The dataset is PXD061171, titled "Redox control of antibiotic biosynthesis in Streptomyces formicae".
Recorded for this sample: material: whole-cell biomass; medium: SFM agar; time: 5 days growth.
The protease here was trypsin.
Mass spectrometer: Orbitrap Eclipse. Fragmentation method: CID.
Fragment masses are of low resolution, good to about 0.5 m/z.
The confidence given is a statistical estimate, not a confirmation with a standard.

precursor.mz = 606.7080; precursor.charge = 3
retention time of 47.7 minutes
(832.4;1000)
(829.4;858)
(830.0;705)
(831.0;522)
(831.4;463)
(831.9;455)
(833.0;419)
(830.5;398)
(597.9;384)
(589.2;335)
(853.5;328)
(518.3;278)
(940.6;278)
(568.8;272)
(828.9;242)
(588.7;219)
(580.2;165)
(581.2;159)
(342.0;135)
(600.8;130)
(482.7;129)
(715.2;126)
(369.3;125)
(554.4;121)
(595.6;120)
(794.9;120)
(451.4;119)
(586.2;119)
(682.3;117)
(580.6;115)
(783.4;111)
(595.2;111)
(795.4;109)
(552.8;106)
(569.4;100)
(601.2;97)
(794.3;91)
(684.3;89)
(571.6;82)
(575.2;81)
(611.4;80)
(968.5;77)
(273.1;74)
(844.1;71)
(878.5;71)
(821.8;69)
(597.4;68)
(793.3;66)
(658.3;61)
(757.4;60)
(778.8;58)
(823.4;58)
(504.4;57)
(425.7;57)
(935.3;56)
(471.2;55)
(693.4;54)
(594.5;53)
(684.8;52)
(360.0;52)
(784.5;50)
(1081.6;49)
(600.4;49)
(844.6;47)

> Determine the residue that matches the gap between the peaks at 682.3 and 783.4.
The interval measures 101.1 and matches threonine (T), residue mass 101.0.

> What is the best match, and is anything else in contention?
[+304.2071]-K[+304.2071]INATAC[+57.0215]K[+304.2071] (99%)

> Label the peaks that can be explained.
y3 2+ = 342.0; b1 2+ = 369.3; b2 2+ = 425.7; y1 = 451.4; b3 2+ = 482.7; b4 2+ = 518.3; b5 2+ = 568.8; b6-H2O 2+ = 595.6; prec-H2O 3+ = 600.8; y2 = 611.4; y3 = 682.3; b7 2+ = 684.3; y4 = 783.4; y4 13C = 784.5; y6 = 968.5; y7 = 1081.6

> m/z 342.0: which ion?
m/z 342.0, ion y3 2+, the last 3 residues (ACK), charge 2+.